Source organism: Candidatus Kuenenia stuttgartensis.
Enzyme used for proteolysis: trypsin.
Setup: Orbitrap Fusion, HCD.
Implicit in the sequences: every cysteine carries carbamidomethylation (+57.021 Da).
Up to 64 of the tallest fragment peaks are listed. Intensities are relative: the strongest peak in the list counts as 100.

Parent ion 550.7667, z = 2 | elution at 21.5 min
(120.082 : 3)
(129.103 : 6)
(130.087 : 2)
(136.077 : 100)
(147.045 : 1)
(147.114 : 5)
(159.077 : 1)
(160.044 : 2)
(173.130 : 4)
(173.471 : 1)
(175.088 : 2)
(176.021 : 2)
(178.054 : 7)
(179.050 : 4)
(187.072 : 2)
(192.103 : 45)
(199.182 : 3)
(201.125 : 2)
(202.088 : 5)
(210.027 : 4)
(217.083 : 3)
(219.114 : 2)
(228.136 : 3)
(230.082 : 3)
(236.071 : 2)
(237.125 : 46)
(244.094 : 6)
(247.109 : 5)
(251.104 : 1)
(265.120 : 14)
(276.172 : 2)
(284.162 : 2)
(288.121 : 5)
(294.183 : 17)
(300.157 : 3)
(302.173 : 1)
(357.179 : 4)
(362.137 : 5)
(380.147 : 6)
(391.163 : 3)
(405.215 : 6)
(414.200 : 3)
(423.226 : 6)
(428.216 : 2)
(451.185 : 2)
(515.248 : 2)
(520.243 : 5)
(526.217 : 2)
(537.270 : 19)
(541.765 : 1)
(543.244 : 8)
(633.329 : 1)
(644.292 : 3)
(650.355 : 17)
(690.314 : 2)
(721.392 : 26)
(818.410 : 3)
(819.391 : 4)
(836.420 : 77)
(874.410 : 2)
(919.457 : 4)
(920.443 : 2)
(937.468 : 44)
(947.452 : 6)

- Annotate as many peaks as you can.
  147.114: y1 +K, 294.183: y2 +F, 423.226: y3 +E, 537.270: y4 +N, 650.355: y5 +L, 721.392: y6 +A, 836.420: y7 +D, 937.468: y8 +T, 265.120: b2 +YT, 380.147: b3 +D, 451.185: b4 +A, 129.103: y1-H2O, 130.087: y1-NH3, 276.172: y2-H2O, 405.215: y3-H2O, 520.243: y4-NH3, 633.329: y5-NH3, 818.410: y7-H2O, 819.391: y7-NH3, 919.457: y8-H2O, 920.443: y8-NH3, 247.109: b2-H2O, 362.137: b3-H2O, 237.125: a2, 541.765: precursor-H2O 2+, 159.077: internal DA-CO, 187.072: internal DA, 217.083: internal TD, 228.136: internal LN, 244.094: internal NE, 288.121: internal TDA, 300.157: internal DAL, 357.179: internal LNE, 391.163: internal NEF, 414.200: internal DALN, 428.216: internal ALNE, 120.082: imm. F, 136.077: imm. Y

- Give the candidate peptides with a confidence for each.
    YTDALNEFK | near certain

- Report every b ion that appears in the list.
  b2, b3 and b4.

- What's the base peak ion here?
  Peak at m/z 136.077, assigned imm. Y: the immonium ion of tyrosine.

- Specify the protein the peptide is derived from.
  Sulfatase-modifying factor enzyme-like domain-containing protein (KsCSTR_17090, Q1Q231, Kuenenia stuttgartiensis), residues 147 to 155; it is shared, with other genes numbering 1.

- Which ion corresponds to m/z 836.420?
  It is y7 at m/z 836.420: the last 7 residues (DALNEFK), charge 1+.